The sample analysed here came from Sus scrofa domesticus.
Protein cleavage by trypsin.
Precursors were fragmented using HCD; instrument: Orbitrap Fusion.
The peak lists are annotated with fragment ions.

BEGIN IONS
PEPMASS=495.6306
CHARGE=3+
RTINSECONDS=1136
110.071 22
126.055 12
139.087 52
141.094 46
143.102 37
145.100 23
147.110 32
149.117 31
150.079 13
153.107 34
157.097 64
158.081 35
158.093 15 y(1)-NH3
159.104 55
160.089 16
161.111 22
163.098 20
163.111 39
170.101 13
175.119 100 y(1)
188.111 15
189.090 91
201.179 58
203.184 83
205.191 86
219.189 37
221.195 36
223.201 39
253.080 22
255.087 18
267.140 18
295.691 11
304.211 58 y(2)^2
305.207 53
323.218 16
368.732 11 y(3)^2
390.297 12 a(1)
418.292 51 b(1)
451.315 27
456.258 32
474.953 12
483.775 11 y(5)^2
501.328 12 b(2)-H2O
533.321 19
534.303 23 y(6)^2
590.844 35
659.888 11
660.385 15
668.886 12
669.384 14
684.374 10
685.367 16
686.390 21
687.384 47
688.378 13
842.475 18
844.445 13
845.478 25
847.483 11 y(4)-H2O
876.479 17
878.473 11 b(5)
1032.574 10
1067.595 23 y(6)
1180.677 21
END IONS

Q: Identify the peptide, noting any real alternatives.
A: (itraq8)-ITTEEK(itraq8)R
Match probability: 0.99